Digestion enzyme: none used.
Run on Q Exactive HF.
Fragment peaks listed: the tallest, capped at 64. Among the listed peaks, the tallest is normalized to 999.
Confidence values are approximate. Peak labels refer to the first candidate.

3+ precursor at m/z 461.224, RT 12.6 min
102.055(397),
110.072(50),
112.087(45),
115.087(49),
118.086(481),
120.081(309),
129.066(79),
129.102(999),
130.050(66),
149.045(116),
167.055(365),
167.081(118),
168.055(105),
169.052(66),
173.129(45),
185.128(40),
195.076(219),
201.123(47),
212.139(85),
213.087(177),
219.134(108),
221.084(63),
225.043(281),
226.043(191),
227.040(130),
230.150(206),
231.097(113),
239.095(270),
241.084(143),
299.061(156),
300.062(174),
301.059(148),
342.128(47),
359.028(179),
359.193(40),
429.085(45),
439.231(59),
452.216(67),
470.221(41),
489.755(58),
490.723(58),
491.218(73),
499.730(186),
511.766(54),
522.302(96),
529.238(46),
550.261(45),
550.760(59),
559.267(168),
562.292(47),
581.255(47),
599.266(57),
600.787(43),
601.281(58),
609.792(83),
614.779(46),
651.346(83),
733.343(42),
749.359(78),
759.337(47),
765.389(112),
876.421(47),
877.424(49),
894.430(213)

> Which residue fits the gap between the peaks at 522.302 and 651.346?
The gap amounts to 129.044; the matching residue is glutamate (E) at residue mass 129.043.

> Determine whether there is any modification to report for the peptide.
No, there is none to report.

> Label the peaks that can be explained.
{"118.09": "y1", "219.13": "y2", "522.30": "y4", "651.35": "y5", "765.39": "y6", "894.43": "y7", "511.77": "y8++", "562.29": "y9++", "201.12": "y2-H2O", "876.42": "y7-H2O", "241.08": "b2-H2O", "342.13": "b3-H2O", "470.22": "b4-H2O", "599.27": "b5-H2O", "499.73": "b8-H2O++", "102.06": "a1", "231.10": "a2", "359.19": "internal ETK", "529.24": "internal ENER", "112.09": "Imm-R-NH3", "120.08": "Imm-F", "877.42": "y7-H2O M+1"}

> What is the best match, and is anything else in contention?
  EETKENERFTV [confident]